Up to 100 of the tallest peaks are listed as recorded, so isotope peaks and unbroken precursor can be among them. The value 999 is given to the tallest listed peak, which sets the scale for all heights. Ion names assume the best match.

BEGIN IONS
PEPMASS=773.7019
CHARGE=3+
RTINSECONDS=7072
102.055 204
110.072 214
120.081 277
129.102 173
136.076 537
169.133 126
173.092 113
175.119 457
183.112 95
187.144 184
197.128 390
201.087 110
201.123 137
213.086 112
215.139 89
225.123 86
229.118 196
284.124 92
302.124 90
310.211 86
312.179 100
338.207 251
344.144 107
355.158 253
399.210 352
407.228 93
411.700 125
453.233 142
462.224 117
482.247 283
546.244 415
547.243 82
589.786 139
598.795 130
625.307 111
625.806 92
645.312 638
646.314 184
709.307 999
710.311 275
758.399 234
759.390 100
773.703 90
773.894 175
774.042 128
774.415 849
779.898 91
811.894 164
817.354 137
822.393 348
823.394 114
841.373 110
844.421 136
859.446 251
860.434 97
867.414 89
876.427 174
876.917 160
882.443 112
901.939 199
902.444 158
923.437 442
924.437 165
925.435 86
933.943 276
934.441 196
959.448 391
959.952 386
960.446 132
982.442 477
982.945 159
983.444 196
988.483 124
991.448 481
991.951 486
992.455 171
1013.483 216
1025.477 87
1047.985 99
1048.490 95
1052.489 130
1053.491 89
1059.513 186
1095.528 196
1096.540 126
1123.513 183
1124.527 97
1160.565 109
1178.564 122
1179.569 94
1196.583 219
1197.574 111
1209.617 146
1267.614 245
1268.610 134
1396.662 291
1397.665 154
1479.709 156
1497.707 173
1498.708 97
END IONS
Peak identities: 175.119 (y1 +R), 312.179 (y2 +H), 399.210 (y3 +S), 546.244 (y4 +M(ox)), 709.307 (y5 +Y), 355.158 (y5²⁺), 822.393 (y6 +L), 411.700 (y6²⁺), 923.437 (y7 +T), 462.224 (y7²⁺), 1052.489 (y8 +E), 1123.513 (y9 +A), 811.894 (y13²⁺), 876.427 (y14²⁺ +E), 933.943 (y15²⁺ +D), 991.448 (y16²⁺ +D), 1047.985 (y17²⁺ +L), 225.123 (b2 +(pyro)-QL), 338.207 (b3 +L), 453.233 (b4 +D), 982.442 (b8), 1095.528 (b9 +I), 1196.583 (b10 +T), 598.795 (b10²⁺), 1267.614 (b11 +A), 1396.662 (b12 +E), 1497.707 (b13 +T), 482.247 (y4-CH4SO), 645.312 (y5-CH4SO), 758.399 (y6-CH4SO), 859.446 (y7-CH4SO), 988.483 (y8-CH4SO), 1059.513 (y9-CH4SO), 1160.565 (y10-CH4SO), 779.898 (y13-CH4SO²⁺), 844.421 (y14-CH4SO²⁺), 867.414 (y14-H2O²⁺), 901.939 (y15-CH4SO²⁺), 959.448 (y16-CH4SO²⁺), 1178.564 (b10-H2O), 589.786 (b10-H2O²⁺), 625.307 (b11-H2O²⁺), 1479.709 (b13-H2O), 197.128 (a2), 310.211 (a3), 773.703 (precursor³⁺), 173.092 (TA internal), 187.144 (IT-CO internal), 201.087 (AE internal), 201.123 (LD-CO internal), 215.139 (IT internal), 229.118 (LD internal), 344.144 (LDD internal), 102.055 (E immonium), 110.072 (H immonium), 136.076 (Y immonium), 547.243 (y4 M+1), 625.806 (b11-H2O²⁺ M+1), 646.314 (y5-CH4SO M+1), 710.311 (y5 M+1), 774.042 (precursor³⁺ M+1), 823.394 (y6 M+1), 902.444 (y15-CH4SO²⁺ M+1), 924.437 (y7 M+1), 925.435 (y7 M+2), 934.441 (y15²⁺ M+1), 959.952 (y16-CH4SO²⁺ M+1), 960.446 (y16-CH4SO²⁺ M+2), 983.444 (b8 M+1), 991.951 (y16²⁺ M+1), 992.455 (y16²⁺ M+2), 1048.490 (y17²⁺ M+1), 1053.491 (y8 M+1), 1096.540 (b9 M+1), 1179.569 (b10-H2O M+1), 1268.610 (b11 M+1), 1397.665 (b12 M+1), 1498.708 (b13 M+1)
Peptide call: (pyro)-QLLDDEERITAETLYM(ox)SHR
ID confidence: 99%
PTMs: cyclisation to pyroglutamate on the N-terminus and oxidation on M16
Calculated monoisotopic mass: 2318.0849 Da
Error: -0.4 ppm
Source protein: Extended synaptotagmin-1 (Esyt1, Q3U7R1)
Location: 97-115
Protein's organism: Mus musculus
Measured neutral mass: 2318.084 Da
Order not fixed by the main ion series: Q1-L2, E7-R8

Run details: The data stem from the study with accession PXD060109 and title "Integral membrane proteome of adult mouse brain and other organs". The sample was prepared from Mus musculus. Recorded for this sample: genotype: wild type; material: lung; extract: integral membrane fraction (carbonate-extracted); time: adult. Cleaved with trypsin.